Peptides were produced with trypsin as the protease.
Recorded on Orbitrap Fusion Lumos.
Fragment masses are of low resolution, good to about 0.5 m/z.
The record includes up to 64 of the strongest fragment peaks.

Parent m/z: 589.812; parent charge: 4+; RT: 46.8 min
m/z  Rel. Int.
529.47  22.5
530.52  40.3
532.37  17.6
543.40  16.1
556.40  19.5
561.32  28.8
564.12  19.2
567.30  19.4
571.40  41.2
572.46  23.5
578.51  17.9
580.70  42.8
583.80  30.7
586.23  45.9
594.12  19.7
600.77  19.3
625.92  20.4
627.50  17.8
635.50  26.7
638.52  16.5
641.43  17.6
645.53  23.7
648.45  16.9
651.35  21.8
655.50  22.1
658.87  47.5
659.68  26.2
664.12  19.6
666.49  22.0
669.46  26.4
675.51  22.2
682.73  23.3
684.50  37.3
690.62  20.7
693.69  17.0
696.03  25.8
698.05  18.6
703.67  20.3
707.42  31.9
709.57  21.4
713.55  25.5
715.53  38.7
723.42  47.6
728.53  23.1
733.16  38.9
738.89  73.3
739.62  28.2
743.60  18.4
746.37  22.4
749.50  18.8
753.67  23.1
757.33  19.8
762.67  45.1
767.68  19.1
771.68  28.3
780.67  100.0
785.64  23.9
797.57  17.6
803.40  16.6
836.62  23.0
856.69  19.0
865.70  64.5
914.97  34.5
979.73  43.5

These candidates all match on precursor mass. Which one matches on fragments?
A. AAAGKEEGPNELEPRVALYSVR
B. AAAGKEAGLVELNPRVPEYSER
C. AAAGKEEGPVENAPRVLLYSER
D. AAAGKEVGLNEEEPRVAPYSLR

AAAGKEVGLNEEEPRVAPYSLR, choice D. b and y ion matches: 12 for A, 12 for B, 13 for C and 20 for D.

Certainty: 0.99
Fragment annotation: y5 (635.50), y11(2+) (658.87), b8 (684.50), y12(2+) (723.42), y20(3+) (738.89), y21(3+) (762.67), y13(2+) (780.67), b9 (797.57), y15(2+) (865.70), y16(2+) (914.97), y17(2+) (979.73)